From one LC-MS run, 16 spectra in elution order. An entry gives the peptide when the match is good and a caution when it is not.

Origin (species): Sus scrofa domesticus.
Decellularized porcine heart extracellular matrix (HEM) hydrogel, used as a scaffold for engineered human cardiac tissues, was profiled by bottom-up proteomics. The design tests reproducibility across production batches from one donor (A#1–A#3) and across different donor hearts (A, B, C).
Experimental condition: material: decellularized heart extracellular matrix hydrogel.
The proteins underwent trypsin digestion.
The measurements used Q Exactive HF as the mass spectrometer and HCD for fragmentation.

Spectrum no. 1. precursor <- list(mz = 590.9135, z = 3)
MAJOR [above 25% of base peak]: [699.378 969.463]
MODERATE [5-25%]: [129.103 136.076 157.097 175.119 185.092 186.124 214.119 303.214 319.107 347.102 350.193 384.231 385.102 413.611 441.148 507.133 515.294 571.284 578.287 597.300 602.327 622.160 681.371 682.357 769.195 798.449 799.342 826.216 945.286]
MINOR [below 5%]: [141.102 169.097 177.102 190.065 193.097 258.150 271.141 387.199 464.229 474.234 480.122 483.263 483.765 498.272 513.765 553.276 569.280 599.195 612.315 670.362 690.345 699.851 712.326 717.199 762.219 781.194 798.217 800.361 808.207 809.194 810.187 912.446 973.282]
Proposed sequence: [Carbamidomethyl]-C[Carbamidomethyl]EC[Carbamidomethyl]DM[Oxidation]GFVPSPDRK
Reliability: 75%
Competing matches: none in contention
Neutral mass: 1769.719 Da
Ions assigned: 129.10 [y1-H2O]; 157.10 [int. PS-CO]; 185.09 [int. PS]; 190.07 [a1]; 258.15 [y4++]; 303.21 [y2]; 319.11 [a2]; 347.10 [b2]; 350.19 [y6++]; 480.12 [int. C[Carbamidomethyl]DM[Oxidation]G]; 498.27 [y4-NH3]; 507.13 [b3]; 515.29 [y4]; 553.28 [int. PSPDR]; 602.33 [y5]; 622.16 [b4]; 681.37 [y6-H2O]; 682.36 [y6-NH3]; 699.38 [y6]; 762.22 [b6-CH4SO]; 769.20 [b5]; 798.22 [a6]; 798.45 [y7]; 808.21 [b6-H2O]; 826.22 [b6]; 945.29 [a7]; 973.28 [b7]

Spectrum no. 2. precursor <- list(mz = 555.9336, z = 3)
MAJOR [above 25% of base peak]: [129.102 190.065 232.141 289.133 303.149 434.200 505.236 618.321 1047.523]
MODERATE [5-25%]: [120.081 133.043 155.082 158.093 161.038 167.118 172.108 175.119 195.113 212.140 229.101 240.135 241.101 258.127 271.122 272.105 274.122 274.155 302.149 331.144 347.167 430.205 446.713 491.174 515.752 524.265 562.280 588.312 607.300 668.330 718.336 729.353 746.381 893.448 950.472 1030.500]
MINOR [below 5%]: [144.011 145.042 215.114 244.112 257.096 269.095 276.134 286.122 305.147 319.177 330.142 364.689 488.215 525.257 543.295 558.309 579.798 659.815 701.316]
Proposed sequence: [Carbamidomethyl]-C[Carbamidomethyl]IC[Carbamidomethyl]KPGFQLASDGR
Reliability: 70%
Competing matches: none in contention
Neutral mass: 1664.779 Da
Ions assigned: 120.08 [imm(F)]; 133.04 [imm(C(cam))]; 155.08 [int. PG]; 158.09 [y1-NH3]; 175.12 [y1]; 190.07 [a1]; 215.11 [y2-NH3]; 232.14 [y2]; 274.12 [int. IC[Carbamidomethyl]]; 276.13 [int. FQ]; 289.13 [int. C[Carbamidomethyl]K]; 302.15 [int. PGF]; 303.15 [a2]; 330.14 [y3-NH3]; 331.14 [b2]; 347.17 [y3]; 364.69 [y7-H2O++]; 430.21 [int. PGFQ]; 434.20 [y4]; 488.22 [y5-NH3]; 491.17 [b3]; 505.24 [y5]; 515.75 [y10-NH3++]; 524.27 [y10++]; 543.30 [int. PGFQL]; 579.80 [y11-NH3++]; 588.31 [y11++]; 618.32 [y6]; 659.82 [y12-NH3++]; 668.33 [y12++]; 729.35 [y7-NH3]; 746.38 [y7]; 893.45 [y8]; 950.47 [y9]; 1030.50 [y10-NH3]; 1047.52 [y10]

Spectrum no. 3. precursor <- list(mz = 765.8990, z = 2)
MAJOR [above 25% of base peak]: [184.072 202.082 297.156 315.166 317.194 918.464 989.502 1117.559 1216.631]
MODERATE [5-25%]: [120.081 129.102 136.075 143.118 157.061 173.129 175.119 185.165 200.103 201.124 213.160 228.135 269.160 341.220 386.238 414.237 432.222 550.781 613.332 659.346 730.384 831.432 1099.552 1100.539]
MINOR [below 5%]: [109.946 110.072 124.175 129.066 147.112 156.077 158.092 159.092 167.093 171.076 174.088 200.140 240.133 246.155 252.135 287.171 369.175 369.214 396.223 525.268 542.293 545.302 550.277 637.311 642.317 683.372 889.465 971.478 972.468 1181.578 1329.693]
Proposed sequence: [Carbamidomethyl]-GSLVQASTANLDAAR
Reliability: 70%
Competing matches: none in contention
Neutral mass: 1529.783 Da
Ions assigned: 158.09 [y1-NH3]; 173.13 [int. SL-CO]; 174.09 [a2]; 175.12 [y1]; 184.07 [b2-H2O]; 185.17 [int. LV-CO]; 200.10 [int. QA]; 200.14 [int. VQ-CO]; 201.12 [int. SL]; 202.08 [b2]; 213.16 [int. LV]; 228.14 [int. VQ]; 246.16 [y2]; 287.17 [a3]; 297.16 [b3-H2O]; 315.17 [b3]; 317.19 [y3]; 341.22 [int. LVQ]; 386.24 [a4]; 396.22 [b4-H2O]; 414.24 [b4]; 432.22 [y4]; 525.27 [b5-NH3]; 542.29 [b5]; 545.30 [y5]; 550.28 [y11-H2O++]; 550.78 [y11-H2O++ M+1]; 613.33 [b6]; 642.32 [y6-NH3]; 659.35 [y6]; 730.38 [y7]; 831.43 [y8]; 918.46 [y9]; 972.47 [y10-NH3]; 989.50 [y10]; 1100.54 [y11-NH3]; 1117.56 [y11]; 1216.63 [y12]

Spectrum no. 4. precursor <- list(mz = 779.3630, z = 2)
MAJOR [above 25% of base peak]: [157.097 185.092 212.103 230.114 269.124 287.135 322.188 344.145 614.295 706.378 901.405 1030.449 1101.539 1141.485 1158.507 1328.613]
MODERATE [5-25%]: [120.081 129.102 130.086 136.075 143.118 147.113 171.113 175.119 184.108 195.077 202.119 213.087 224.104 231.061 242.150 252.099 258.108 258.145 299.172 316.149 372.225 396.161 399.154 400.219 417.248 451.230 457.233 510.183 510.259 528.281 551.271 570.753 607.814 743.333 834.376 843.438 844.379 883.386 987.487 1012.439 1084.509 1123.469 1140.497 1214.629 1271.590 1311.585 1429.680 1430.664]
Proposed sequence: [Carbamidomethyl]-ATGLQEGTEYEFR
Reliability: 75%
Competing matches: none in contention
Neutral mass: 1556.711 Da
Ions assigned: 120.08 [imm(F)]; 136.08 [imm(Y)]; 143.12 [int. GL-CO]; 171.11 [int. GL]; 175.12 [y1]; 202.12 [a2]; 212.10 [b2-H2O]; 230.11 [b2]; 242.15 [int. LQ]; 258.11 [int. QE]; 269.12 [b3-H2O]; 287.14 [b3]; 299.17 [int. GLQ]; 322.19 [y2]; 372.23 [a4]; 400.22 [b4]; 451.23 [y3]; 528.28 [b5]; 570.75 [y9-H2O++]; 614.30 [y4]; 743.33 [y5]; 844.38 [y6]; 901.41 [y7]; 1012.44 [y8-H2O]; 1030.45 [y8]; 1140.50 [y9-H2O]; 1141.49 [y9-NH3]; 1158.51 [y9]; 1271.59 [y10]; 1311.59 [y11-NH3]; 1328.61 [y11]

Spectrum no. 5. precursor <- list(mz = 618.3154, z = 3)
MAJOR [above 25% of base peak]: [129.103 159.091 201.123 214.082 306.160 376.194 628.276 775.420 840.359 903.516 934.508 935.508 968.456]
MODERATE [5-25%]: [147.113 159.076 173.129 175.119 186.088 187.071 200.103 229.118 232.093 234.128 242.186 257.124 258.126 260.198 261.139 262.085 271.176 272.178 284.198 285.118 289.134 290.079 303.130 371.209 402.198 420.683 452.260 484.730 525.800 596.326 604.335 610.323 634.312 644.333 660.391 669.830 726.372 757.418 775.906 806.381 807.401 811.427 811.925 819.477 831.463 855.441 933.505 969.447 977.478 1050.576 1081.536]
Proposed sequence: [Carbamidomethyl]-SSAVLAWLKPDHDGGSR
Reliability: 70%
Competing matches: none in contention
Neutral mass: 1851.924 Da
Ions assigned: 159.09 [imm(W)]; 175.12 [y1]; 214.08 [b2-H2O]; 232.09 [b2]; 284.20 [int. AVL]; 285.12 [b3-H2O]; 303.13 [b3]; 371.21 [int. LAW]; 376.19 [y4]; 402.20 [b4]; 420.68 [y8++]; 484.73 [y9++]; 628.28 [y6]; 634.31 [y11++]; 669.83 [y12++]; 726.37 [y13++]; 775.91 [y14++]; 811.43 [y15++]; 811.93 [y15++ M+1]; 840.36 [y8]; 968.46 [y9]; 1081.54 [y10]

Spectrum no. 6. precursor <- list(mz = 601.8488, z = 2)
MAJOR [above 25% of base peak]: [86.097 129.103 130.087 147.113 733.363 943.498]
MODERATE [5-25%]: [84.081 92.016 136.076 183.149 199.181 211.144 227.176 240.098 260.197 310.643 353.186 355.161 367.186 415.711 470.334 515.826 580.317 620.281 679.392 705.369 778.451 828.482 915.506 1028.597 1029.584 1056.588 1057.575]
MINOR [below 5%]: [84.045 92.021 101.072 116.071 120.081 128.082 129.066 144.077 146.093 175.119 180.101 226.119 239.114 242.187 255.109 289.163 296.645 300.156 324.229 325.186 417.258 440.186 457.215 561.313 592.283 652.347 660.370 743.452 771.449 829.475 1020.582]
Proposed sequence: [Carbamidomethyl]-DRQYLPLIK
Reliability: 60%
Competing matches: D[Carbamidomethyl]RQYLPLIK (confidence 15%)
The doubt is over which residue is modified.
Neutral mass: 1201.683 Da
Ions assigned for the first candidate: 84.05 [imm(Q-NH3)]; 84.08 [imm(K-NH3)]; 86.10 [imm(L/I)]; 101.07 [imm(Q)]; 129.10 [y1-H2O]; 130.09 [y1-NH3]; 136.08 [imm(Y)]; 147.11 [y1]; 183.15 [int. LP-CO]; 199.18 [int. LI-CO]; 211.14 [int. LP]; 227.18 [int. LI]; 242.19 [y2-H2O]; 260.20 [y2]; 310.64 [b4++]; 324.23 [int. LPL]; 367.19 [b5++]; 415.71 [b6++]; 440.19 [b3-NH3]; 457.22 [b3]; 470.33 [y4]; 515.83 [y8++]; 561.31 [int. RQYL]; 592.28 [a4]; 620.28 [b4]; 705.37 [a5]; 733.36 [b5]; 915.51 [a7]; 943.50 [b7]; 1056.59 [b8]

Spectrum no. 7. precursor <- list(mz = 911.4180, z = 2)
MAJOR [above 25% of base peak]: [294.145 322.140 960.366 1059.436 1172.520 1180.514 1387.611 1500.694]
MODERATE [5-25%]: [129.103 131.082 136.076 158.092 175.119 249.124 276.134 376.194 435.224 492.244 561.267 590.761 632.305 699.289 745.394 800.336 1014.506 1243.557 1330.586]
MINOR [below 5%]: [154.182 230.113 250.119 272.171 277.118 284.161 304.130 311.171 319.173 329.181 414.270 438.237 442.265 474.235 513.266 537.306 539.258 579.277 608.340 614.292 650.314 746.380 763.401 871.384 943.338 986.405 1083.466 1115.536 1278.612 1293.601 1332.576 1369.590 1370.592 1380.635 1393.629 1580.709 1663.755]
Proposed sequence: [Carbamidomethyl]-TYLGSALVC[Carbamidomethyl]TC[Carbamidomethyl]YGGSR
Reliability: 65%
Competing matches: none in contention
Neutral mass: 1820.821 Da
Ions assigned: 131.08 [a1]; 136.08 [imm(Y)]; 158.09 [y1-NH3]; 175.12 [y1]; 294.15 [a2]; 304.13 [b2-H2O]; 319.17 [y3]; 322.14 [b2]; 329.18 [int. LGSA]; 376.19 [y4]; 435.22 [b3]; 474.24 [b4-H2O]; 492.24 [b4]; 539.26 [y5]; 561.27 [b5-H2O]; 579.28 [b5]; 632.31 [b6-H2O]; 650.31 [b6]; 699.29 [y6]; 745.39 [b7-H2O]; 763.40 [b7]; 800.34 [y7]; 943.34 [y8-NH3]; 960.37 [y8]; 1059.44 [y9]; 1172.52 [y10]; 1243.56 [y11]; 1330.59 [y12]; 1369.59 [y13-H2O]; 1370.59 [y13-NH3]; 1387.61 [y13]; 1500.69 [y14]; 1663.76 [y15]

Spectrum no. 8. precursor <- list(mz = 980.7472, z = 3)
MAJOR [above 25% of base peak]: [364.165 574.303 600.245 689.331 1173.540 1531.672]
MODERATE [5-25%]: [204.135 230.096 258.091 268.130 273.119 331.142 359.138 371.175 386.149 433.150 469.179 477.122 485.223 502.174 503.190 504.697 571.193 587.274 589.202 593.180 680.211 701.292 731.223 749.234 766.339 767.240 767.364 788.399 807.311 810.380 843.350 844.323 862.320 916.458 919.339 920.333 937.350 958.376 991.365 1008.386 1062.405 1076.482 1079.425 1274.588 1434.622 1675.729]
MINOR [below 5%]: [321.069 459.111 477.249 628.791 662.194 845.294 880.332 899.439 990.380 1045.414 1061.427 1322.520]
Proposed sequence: [Carbamidomethyl]-SQC[Carbamidomethyl]C[Carbamidomethyl]SSLGAAWGSPC[Carbamidomethyl]TPC[Carbamidomethyl]QVDPIC[Carbamidomethyl]GK
Reliability: 70%
Competing matches: none in contention
Neutral mass: 2939.220 Da
Ions assigned: 204.14 [y2]; 230.10 [int. PC[Carbamidomethyl]-CO]; 258.09 [int. PC[Carbamidomethyl]]; 273.12 [b2]; 321.07 [int. C[Carbamidomethyl]C[Carbamidomethyl]]; 331.14 [int. WGS]; 359.14 [int. PC[Carbamidomethyl]T]; 364.17 [y3]; 371.18 [int. PIC[Carbamidomethyl]]; 386.15 [int. PC[Carbamidomethyl]Q]; 433.15 [b3]; 477.25 [y4]; 503.19 [int. C[Carbamidomethyl]QVD]; 574.30 [y5]; 587.27 [y10++]; 593.18 [b4]; 600.25 [int. PC[Carbamidomethyl]QVD]; 628.79 [y11-H2O++]; 680.21 [b5]; 689.33 [y6]; 749.23 [b6-H2O]; 766.34 [y13++]; 767.24 [b6]; 788.40 [y7]; 862.32 [b7-H2O]; 880.33 [b7]; 916.46 [y8]; 919.34 [b8-H2O]; 920.33 [b8-NH3]; 937.35 [b8]; 990.38 [b9-H2O]; 991.37 [b9-NH3]; 1008.39 [b9]; 1062.41 [b10-NH3]; 1076.48 [y9]; 1079.43 [b10]; 1173.54 [y10]; 1274.59 [y11]; 1322.52 [b12]; 1434.62 [y12]; 1531.67 [y13]; 1675.73 [y15]

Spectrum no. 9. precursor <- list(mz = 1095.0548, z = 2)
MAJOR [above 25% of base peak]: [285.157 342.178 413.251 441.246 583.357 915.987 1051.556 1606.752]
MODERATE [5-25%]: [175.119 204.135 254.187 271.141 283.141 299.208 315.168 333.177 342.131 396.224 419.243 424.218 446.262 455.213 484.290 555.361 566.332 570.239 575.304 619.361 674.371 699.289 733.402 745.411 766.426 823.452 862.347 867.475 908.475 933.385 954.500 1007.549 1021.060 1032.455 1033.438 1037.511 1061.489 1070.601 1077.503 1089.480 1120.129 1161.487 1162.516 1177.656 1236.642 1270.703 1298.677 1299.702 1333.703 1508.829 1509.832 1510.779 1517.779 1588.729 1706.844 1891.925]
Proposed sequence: [Carbamidomethyl]-IKNAVPEDIDEYAVEIEGK
Reliability: 75%
Competing matches: none in contention
Neutral mass: 2188.095 Da
Ions assigned: 204.14 [y2]; 285.16 [int. NAV]; 299.21 [b2]; 315.17 [y3-H2O]; 333.18 [y3]; 342.13 [int. PED]; 396.22 [b3-NH3]; 413.25 [b3]; 446.26 [y4]; 455.21 [int. PEDI]; 484.29 [b4]; 555.36 [a5]; 566.33 [b5-NH3]; 570.24 [int. PEDID]; 575.30 [y5]; 583.36 [b5]; 674.37 [y6]; 699.29 [int. PEDIDE]; 745.41 [y7]; 908.48 [y8]; 1037.51 [y9]; 1588.73 [y14-H2O]; 1606.75 [y14]

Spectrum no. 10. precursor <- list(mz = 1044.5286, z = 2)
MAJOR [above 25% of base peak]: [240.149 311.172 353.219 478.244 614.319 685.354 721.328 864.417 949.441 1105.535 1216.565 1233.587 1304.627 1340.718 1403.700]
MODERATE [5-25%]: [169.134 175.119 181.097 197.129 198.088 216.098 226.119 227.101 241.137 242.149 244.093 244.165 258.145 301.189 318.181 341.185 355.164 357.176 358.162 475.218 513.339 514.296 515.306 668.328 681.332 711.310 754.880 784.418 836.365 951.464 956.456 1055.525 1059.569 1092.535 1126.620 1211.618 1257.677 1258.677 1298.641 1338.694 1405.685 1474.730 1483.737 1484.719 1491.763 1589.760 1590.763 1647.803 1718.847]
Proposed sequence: [Carbamidomethyl]-LSLQDAVAQGVIDQDMATR
Reliability: 65%
Competing matches: none in contention
Neutral mass: 2087.043 Da
Ions assigned: 175.12 [y1]; 216.10 [int. QD-CO]; 242.15 [int. LQ]; 244.09 [int. QD]; 258.15 [b2]; 353.22 [b3-H2O]; 357.18 [int. LQD]; 478.24 [y4]; 614.32 [b5]; 668.33 [b6-NH3]; 685.35 [b6]; 721.33 [y6]; 784.42 [b7]; 836.37 [y7]; 949.44 [y8]; 1105.54 [y10]; 1216.57 [y11-NH3]; 1233.59 [y11]; 1304.63 [y12]; 1403.70 [y13]; 1474.73 [y14]; 1589.76 [y15]; 1590.76 [y15 M+1]

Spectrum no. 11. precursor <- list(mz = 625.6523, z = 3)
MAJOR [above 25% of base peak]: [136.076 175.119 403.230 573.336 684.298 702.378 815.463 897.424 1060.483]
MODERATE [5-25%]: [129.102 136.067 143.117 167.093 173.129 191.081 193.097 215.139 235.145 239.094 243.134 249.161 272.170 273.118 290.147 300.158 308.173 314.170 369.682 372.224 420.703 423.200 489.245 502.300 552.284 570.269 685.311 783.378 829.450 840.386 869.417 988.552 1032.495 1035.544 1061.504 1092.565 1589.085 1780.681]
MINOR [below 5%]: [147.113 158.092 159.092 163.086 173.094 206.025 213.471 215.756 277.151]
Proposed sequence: [Carbamidomethyl]-LHDFNVGGYIEAVLDR
Reliability: 65%
Competing matches: LH[Carbamidomethyl]DFNVGGYIEAVLDR (confidence 10%)
The doubt is over which residue is modified.
Neutral mass: 1873.935 Da
Ions assigned for the first candidate: 136.08 [imm(Y)]; 143.12 [a1]; 158.09 [y1-NH3]; 175.12 [y1]; 215.14 [int. IE-CO]; 243.13 [int. IE]; 273.12 [y2-NH3]; 290.15 [y2]; 300.16 [int. EAV]; 308.17 [b2]; 314.17 [int. IEA]; 403.23 [y3]; 420.70 [b7++]; 423.20 [b3]; 502.30 [y4]; 570.27 [b4]; 573.34 [y5]; 684.30 [b5]; 702.38 [y6]; 783.38 [b6]; 815.46 [y7]; 840.39 [b7]; 897.42 [b8]; 1032.50 [a9]; 1035.54 [y9]; 1060.48 [b9]; 1092.57 [y10]

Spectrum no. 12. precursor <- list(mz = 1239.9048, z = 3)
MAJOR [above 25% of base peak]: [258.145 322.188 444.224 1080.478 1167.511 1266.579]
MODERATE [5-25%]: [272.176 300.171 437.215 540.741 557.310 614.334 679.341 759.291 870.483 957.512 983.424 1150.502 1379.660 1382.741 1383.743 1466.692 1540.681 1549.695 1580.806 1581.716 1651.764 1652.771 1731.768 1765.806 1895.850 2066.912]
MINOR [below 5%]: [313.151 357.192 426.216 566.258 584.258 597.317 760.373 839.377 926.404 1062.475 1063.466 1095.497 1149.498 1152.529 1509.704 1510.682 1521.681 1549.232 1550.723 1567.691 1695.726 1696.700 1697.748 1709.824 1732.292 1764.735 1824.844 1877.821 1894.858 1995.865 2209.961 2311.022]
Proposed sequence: [Carbamidomethyl]-SLWIGYSFLM[Oxidation]HTAAGDEGGGQSLVSPGSC[Carbamidomethyl]LEDFR
Reliability: 65%
Competing matches: none in contention
Neutral mass: 3716.693 Da
Ions assigned: 258.15 [b2]; 272.18 [int. LW-CO]; 300.17 [int. LW]; 322.19 [y2]; 357.19 [int. WIG]; 426.22 [b3-H2O]; 437.22 [y3]; 444.22 [b3]; 540.74 [y9++]; 557.31 [b4]; 566.26 [y4]; 584.26 [y10++]; 614.33 [b5]; 679.34 [y5]; 839.38 [y6]; 926.40 [y7]; 983.42 [y8]; 1062.48 [b20++]; 1080.48 [y9]; 1149.50 [y10-H2O]; 1150.50 [y10-H2O M+1]; 1167.51 [y10]; 1266.58 [y11]; 1379.66 [y12]; 1466.69 [y13]; 1509.70 [b12]; 1765.81 [y17]; 1877.82 [y18-NH3]; 1894.86 [y18]; 1895.85 [y18 M+1]; 2066.91 [b19]

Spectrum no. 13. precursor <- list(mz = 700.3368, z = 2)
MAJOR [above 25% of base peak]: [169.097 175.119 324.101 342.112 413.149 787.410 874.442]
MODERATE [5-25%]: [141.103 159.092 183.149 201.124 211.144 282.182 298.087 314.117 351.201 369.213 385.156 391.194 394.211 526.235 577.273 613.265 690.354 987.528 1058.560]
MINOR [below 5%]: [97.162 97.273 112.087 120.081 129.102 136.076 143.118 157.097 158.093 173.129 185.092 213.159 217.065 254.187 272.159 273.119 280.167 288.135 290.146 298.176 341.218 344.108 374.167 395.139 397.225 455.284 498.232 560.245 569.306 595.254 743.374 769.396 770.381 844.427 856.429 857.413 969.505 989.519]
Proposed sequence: C[Pyro-carbamidomethyl]TPALSPIWTDR
Reliability: 70%
Competing matches: none in contention
Neutral mass: 1398.659 Da
Ions assigned: 112.09 [imm(R-NH3)]; 141.10 [int. PA-CO]; 157.10 [int. SP-CO]; 158.09 [y1-NH3]; 159.09 [imm(W)]; 169.10 [int. PA]; 173.13 [int. LS-CO]; 175.12 [y1]; 183.15 [int. PI-CO]; 185.09 [int. SP]; 201.12 [int. LS]; 211.14 [int. PI]; 217.07 [a2]; 272.16 [int. ALS]; 273.12 [y2-NH3]; 280.17 [int. LSP-H2O]; 282.18 [int. PAL]; 288.14 [int. WT]; 290.15 [y2]; 298.18 [int. LSP]; 314.12 [a3]; 324.10 [b3-H2O]; 342.11 [b3]; 369.21 [int. PALS]; 374.17 [y3-NH3]; 385.16 [a4]; 391.19 [y3]; 394.21 [y6++]; 395.14 [b4-H2O]; 397.23 [int. PIW]; 413.15 [b4]; 526.24 [b5]; 560.25 [y4-NH3]; 569.31 [y10-H2O++]; 577.27 [y4]; 595.25 [b6-H2O]; 613.27 [b6]; 690.35 [y5]; 769.40 [y6-H2O]; 770.38 [y6-NH3]; 787.41 [y6]; 856.43 [y7-H2O]; 857.41 [y7-NH3]; 874.44 [y7]; 987.53 [y8]; 1058.56 [y9]

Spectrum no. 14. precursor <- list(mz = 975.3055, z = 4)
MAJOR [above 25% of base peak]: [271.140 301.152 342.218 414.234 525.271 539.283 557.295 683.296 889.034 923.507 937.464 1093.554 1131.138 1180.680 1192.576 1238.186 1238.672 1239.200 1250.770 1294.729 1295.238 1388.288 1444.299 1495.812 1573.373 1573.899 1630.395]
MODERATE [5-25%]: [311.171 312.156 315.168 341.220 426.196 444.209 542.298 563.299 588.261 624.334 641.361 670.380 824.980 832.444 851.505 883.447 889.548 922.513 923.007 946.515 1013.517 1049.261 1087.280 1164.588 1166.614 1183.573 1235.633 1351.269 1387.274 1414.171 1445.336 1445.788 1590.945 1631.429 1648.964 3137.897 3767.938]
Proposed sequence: VQLSNVLGTVDAILDVEIQDK[Carbamidomethyl]PDKPTGPIVIEALLK
Reliability: 20%
Competing matches: VQLSNVLGTVDAILDVE[Carbamidomethyl]IQDKPDKPTGPIVIEALLK (confidence 10%); VQLSNVLGTVDAILDVEIQD[Carbamidomethyl]KPDKPTGPIVIEALLK (confidence 5%)
The doubt is over which residue is modified.
Neutral mass: 3897.193 Da
Ions assigned for the first candidate: 301.15 [int. SNV]; 315.17 [int. LSN]; 341.22 [b3]; 414.23 [int. LSNV]; 525.27 [b5-NH3]; 539.28 [int. PDKPT]; 542.30 [b5]; 624.33 [b6-NH3]; 641.36 [b6]; 1131.14 [y20++]; 1180.68 [y21++]; 1238.19 [y22++]; 1250.77 [y12]; 1294.73 [y23++]; 1295.24 [y23++ M+1]; 1351.27 [y24++]; 1444.30 [y26++]; 1590.95 [y15]

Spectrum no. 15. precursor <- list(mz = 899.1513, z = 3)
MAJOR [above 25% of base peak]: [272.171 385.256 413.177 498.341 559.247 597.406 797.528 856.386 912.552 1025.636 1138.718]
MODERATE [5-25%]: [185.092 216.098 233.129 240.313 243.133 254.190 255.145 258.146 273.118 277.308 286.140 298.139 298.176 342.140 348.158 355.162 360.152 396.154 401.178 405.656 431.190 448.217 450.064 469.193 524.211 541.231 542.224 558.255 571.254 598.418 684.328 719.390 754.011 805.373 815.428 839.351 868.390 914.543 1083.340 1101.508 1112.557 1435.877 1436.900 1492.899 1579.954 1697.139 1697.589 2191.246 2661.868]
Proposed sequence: [Carbamidomethyl]-TGGSAQPEAPYSGPSLLIDSLVLLPR
Reliability: 70%
Competing matches: none in contention
Neutral mass: 2694.432 Da
Ions assigned: 185.09 [int. PS]; 216.10 [b2]; 255.15 [y2-NH3]; 272.17 [y2]; 273.12 [b3]; 298.14 [int. PEA]; 298.18 [int. PSL]; 342.14 [b4-H2O]; 348.16 [int. PYS]; 355.16 [int. QPE]; 360.15 [b4]; 385.26 [y3]; 413.18 [b5-H2O]; 431.19 [b5]; 498.34 [y4]; 541.23 [b6-H2O]; 542.22 [b6-NH3]; 558.26 [int. PEAPY]; 559.25 [b6]; 597.41 [y5]; 797.53 [y7]; 839.35 [b9-NH3]; 856.39 [b9]; 912.55 [y8]; 1025.64 [y9]; 1138.72 [y10]; 1435.88 [y13]; 1492.90 [y14]; 1579.95 [y15]

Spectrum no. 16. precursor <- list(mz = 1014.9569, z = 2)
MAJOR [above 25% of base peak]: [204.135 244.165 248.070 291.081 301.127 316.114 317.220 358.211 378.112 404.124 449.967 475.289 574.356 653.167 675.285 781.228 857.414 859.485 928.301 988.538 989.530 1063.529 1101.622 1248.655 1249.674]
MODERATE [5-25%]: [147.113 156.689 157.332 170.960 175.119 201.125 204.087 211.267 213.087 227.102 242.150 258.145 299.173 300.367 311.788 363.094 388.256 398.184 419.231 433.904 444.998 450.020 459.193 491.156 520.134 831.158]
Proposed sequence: C[Pyro-carbamidomethyl]FSC[Carbamidomethyl]DQFIEGEVVSALGK
Reliability: 75%
Competing matches: none in contention
Neutral mass: 2027.899 Da
Ions assigned: 147.11 [y1]; 204.14 [y2]; 242.15 [int. ALG]; 248.07 [int. SC[Carbamidomethyl]]; 258.15 [int. VSA]; 291.08 [b2]; 316.11 [int. EGE]; 317.22 [y3]; 378.11 [b3]; 388.26 [y4]; 404.12 [int. C[Carbamidomethyl]DQ]; 475.29 [y5]; 491.16 [int. SC[Carbamidomethyl]DQ]; 520.13 [b4-H2O]; 574.36 [y6]; 653.17 [b5]; 781.23 [b6]; 859.49 [y9]; 928.30 [b7]; 988.54 [y10]; 1101.62 [y11]